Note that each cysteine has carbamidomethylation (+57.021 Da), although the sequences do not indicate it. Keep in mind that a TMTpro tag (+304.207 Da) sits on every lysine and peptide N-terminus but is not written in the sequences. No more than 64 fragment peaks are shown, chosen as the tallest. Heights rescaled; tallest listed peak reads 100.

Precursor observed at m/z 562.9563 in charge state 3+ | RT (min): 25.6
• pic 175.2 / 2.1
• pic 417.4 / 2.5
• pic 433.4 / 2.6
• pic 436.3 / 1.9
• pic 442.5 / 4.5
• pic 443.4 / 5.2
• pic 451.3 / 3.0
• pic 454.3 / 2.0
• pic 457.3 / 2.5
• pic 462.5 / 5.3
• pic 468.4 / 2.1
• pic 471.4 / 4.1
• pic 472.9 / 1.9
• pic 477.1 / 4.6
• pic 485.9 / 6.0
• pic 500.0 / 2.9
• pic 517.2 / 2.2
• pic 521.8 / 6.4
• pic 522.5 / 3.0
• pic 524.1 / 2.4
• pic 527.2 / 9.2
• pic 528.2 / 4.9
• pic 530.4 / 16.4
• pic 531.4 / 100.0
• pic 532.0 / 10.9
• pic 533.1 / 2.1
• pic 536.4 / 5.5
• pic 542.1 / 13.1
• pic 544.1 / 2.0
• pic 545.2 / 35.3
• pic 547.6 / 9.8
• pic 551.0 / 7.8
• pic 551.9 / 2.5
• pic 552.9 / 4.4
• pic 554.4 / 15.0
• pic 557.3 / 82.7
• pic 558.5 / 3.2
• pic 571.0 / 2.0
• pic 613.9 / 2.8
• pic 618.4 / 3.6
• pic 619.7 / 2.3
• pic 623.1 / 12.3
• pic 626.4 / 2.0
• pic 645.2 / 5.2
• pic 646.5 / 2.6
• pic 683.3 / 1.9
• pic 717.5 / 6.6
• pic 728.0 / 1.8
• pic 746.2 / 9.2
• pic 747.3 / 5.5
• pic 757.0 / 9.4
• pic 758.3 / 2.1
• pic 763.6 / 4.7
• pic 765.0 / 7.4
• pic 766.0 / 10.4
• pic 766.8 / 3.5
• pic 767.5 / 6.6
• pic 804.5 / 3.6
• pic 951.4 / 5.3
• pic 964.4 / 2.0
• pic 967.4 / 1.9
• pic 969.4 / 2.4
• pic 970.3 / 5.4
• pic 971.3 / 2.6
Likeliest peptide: LEAVSHTSDMHR
Confidence in the match: 99%
Runners-up: -
Monoisotopic mass: 1685.8480 Da
Error: -0.5 ppm
Explained intensity: 34%
Bond coverage: 8 of 11
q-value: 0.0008
Source protein: Adenylyl cyclase-associated protein 1 (CAP1, Q01518)
Residues: 18-29
Observed mass: 1685.847 Da
Labelled peaks: y1 (175.2); b6^2 (471.4); y8^2 (485.9); b7^2 (521.8); b2 (547.6); parent-H2O^3 (557.3); b3 (618.4); b9^2 (623.1); y5 (645.2); b4 (717.5); y6 (746.2); y6 M+1 (747.3); b11^2 (757.0); b5 (804.5); y8 (970.3); y8 M+1 (971.3)

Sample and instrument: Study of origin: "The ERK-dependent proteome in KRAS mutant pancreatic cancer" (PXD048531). Organism of origin: Homo sapiens. Experimental condition: material: cultured cells; health: pancreatic ductal adenocarcinoma (KRAS mutant); extract: total peptides (global proteome); multiplexed conditions: SCH772984 1 uM vs vehicle (DMSO), 1 h and 24 h; fraction: 15. enzyme=trypsin. Acquired on Orbitrap Fusion Lumos with CID. MS2 resolution: low (0.5 m/z tolerance).